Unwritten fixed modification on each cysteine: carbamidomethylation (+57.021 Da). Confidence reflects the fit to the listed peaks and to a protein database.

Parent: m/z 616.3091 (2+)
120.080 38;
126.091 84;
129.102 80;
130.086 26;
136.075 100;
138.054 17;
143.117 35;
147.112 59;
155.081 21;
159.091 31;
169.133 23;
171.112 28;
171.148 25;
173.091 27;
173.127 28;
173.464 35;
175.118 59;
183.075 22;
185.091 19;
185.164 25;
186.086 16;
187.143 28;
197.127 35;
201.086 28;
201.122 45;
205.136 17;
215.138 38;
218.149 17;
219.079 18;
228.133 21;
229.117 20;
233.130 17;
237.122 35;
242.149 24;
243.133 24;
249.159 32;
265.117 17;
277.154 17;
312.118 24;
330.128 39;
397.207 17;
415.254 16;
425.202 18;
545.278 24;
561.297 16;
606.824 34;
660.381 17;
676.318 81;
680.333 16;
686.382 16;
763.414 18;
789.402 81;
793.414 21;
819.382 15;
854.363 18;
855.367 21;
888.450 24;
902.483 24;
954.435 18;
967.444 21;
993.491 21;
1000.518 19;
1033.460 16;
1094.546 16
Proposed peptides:
- EAEIIMNAGQR (very strong, 99%)
Modified residues: none
Chemical formula: C50H86N16O18S
Error: +0.8 ppm
Intensity explained: 23%
Precursor neutral mass: 1230.604 Da
Residues the ladder does not order: E1-A2, N7-Q10
Annotation:
| m/z | ion |
|---|---|
| 173.091 | a2 |
| 175.118 | y1 |
| 183.075 | b2-H2O |
| 201.086 | b2 |
| 312.118 | b3-H2O |
| 330.128 | b3 |
| 425.202 | b4-H2O |
| 545.278 | y5 |
| 676.318 | y6 |
| 789.402 | y7 |
| 902.483 | y8 |

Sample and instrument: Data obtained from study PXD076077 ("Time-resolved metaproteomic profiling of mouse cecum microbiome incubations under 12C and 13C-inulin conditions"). Proteins were proteolysed with trypsin. Fragment spectra were generated by HCD and measured on Orbitrap Fusion.